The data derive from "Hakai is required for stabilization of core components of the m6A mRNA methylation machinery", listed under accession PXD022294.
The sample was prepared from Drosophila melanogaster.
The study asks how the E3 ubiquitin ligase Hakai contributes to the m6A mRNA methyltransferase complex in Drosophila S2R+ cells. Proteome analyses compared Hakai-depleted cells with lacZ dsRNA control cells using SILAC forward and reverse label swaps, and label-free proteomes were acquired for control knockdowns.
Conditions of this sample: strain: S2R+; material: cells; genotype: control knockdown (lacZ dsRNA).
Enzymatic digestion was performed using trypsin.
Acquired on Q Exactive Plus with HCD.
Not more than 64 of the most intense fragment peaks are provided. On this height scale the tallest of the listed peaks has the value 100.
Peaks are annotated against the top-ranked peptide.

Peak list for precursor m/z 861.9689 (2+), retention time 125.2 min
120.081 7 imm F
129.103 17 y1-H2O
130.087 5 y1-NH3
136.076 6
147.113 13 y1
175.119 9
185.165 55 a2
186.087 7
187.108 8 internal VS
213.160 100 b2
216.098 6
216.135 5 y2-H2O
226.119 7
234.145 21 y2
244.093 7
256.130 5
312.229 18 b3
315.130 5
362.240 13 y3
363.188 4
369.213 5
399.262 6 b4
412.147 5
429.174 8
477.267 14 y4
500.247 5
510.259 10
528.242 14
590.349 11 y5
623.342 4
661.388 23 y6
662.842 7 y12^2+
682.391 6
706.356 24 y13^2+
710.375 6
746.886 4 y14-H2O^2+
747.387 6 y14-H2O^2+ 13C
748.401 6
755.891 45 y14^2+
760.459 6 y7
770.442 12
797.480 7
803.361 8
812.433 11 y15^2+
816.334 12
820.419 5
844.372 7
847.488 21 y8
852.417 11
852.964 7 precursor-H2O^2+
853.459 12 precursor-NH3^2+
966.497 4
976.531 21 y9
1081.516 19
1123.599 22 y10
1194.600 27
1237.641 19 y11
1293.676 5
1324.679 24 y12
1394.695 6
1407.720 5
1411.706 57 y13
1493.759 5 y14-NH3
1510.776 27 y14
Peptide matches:
  VLVSSNFESVALDKSK [firm]
Modified residues: none | Theoretical neutral mass: 1721.9200 Da | Intensity explained: 72% | Backbone bonds with an ion: 15 of 15 | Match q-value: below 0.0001 | Protein's organism: Drosophila melanogaster | Observed mass: 1721.923 Da | Residues the ladder does not order: none